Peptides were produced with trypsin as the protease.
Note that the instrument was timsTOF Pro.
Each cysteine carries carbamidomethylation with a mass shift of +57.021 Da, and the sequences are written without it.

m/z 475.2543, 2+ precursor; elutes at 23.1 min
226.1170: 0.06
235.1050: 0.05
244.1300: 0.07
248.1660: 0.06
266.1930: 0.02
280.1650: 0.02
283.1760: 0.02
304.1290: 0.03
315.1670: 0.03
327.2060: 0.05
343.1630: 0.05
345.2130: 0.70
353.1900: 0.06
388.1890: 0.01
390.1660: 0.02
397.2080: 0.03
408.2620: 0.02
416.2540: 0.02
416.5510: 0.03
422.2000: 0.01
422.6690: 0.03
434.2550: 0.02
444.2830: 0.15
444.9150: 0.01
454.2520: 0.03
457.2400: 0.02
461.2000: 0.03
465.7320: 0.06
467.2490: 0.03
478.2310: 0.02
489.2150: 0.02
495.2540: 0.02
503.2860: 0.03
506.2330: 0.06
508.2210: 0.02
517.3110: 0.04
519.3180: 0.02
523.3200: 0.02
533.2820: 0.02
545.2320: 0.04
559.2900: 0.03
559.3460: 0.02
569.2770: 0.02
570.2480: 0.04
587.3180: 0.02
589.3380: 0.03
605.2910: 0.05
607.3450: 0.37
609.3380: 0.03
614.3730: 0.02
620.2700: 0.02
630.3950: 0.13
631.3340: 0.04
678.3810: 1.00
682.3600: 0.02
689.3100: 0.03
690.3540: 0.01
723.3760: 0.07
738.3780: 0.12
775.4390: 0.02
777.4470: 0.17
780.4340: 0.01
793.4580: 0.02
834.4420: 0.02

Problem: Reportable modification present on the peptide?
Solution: Affirmative: deamidation on N1.

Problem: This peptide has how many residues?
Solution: Its length is 9 residues.

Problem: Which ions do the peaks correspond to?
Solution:
244.1300 → a3
315.1670 → a4
327.2060 → y3-H2O
343.1630 → b4
345.2130 → y3
444.2830 → y4
478.2310 → a5
506.2330 → b5
589.3380 → y5-H2O
605.2910 → b6
607.3450 → y5
678.3810 → y6
777.4470 → y7

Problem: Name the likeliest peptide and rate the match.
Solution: N[Deamidated]GVAYVPTK
Confidence: 0.98

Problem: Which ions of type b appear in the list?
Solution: b4, b5 and b6.